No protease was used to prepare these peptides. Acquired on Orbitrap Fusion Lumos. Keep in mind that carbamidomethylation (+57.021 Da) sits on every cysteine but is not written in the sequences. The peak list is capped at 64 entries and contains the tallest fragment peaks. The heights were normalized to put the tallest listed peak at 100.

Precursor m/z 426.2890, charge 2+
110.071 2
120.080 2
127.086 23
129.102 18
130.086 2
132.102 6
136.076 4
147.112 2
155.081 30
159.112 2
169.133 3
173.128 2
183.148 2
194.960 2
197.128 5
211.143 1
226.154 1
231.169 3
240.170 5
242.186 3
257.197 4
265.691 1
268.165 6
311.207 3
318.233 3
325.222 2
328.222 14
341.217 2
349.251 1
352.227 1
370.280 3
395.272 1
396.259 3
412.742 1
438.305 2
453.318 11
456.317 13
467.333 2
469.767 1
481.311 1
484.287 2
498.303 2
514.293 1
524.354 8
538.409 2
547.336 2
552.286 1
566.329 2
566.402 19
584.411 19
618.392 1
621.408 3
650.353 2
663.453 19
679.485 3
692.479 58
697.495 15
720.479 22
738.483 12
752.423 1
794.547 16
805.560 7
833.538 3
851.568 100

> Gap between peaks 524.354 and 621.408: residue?
Taking the difference yields 97.054, in agreement with proline (P), residue mass 97.053.

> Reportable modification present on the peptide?
Negative.

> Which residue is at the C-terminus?
Leucine or isoleucine, L/I.

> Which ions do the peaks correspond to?
y(1) +L = 132.102, y(2) +V = 231.169, y(3) +P = 328.222, y(4) +K = 456.317, y(5) +K = 584.411, y(6) +I = 697.495, y(6)^2+ = 349.251, y(7) +P = 794.547, b(2) +GP = 155.081, b(3) +I = 268.165, b(4) +K = 396.259, b(5) +K = 524.354, b(6) +P = 621.408, b(6)^2+ = 311.207, b(7) +V = 720.479, y(4)-H2O = 438.305, b(7)-NH3^2+ = 352.227, a(2) = 127.086, a(3) = 240.170, a(7) = 692.479, precursor = 851.568, int. KPV = 325.222, int. IKK = 370.280, int. KKPV = 453.318, int. PIKK = 467.333, int. PIKKPV = 663.453

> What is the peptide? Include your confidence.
{"GPIKKPVL": "firm"}

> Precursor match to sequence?
Referenced to the computed m/z of 426.2893, the error is -0.7 ppm.

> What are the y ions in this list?
y1, y2, y3, y4, y5, y6 and y7.